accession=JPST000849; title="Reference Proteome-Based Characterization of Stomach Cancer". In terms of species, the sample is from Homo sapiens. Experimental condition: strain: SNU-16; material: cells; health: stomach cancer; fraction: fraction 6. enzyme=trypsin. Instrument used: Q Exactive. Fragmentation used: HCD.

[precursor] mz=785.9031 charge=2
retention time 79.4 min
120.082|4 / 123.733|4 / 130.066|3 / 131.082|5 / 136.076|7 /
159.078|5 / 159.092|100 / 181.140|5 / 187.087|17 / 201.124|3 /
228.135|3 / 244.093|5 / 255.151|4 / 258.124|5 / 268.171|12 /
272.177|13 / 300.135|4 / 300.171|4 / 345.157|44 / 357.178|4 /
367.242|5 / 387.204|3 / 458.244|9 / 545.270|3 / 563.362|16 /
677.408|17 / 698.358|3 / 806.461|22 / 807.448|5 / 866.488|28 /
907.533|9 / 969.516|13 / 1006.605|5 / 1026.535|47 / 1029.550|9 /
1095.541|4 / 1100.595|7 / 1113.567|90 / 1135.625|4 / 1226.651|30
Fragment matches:
| m/z | ion |
|---|---|
| 131.082 | a2 |
| 136.076 | Y immonium |
| 159.078 | b2 |
| 159.092 | W immonium |
| 181.140 | y1 |
| 201.124 | int(LS) |
| 244.093 | int(EN) |
| 258.124 | int(AW) |
| 268.171 | y2 |
| 272.177 | int(WL-CO) |
| 300.171 | int(WL) |
| 345.157 | b3 |
| 367.242 | y3 |
| 387.204 | int(WLS) |
| 458.244 | b4 |
| 545.270 | b5 |
| 563.362 | y5 |
| 677.408 | y6 |
| 698.358 | y12-NH3++ |
| 806.461 | y7 |
| 969.516 | y8 |
| 1026.535 | y9 |
| 1095.541 | y10-H2O |
| 1113.567 | y10 |
| 1226.651 | y11 |
Matches: {"SAWLSGYENPVVSR[+6.0201]": "99%"}
Elemental formula: C64[13C]6H105N19O22
Calculated mass: 1569.7883 Da
Error: +2.1 ppm
Backbone bonds with an ion: 11 of 13
Protein match: Prolyl 4-hydroxylase subunit alpha-1 (P4HA1, P13674)
Protein positions: 383-396
Taxon: Homo sapiens
Observed mass: 1569.792 Da
Residues the ladder does not order: S1-A2, P10-V11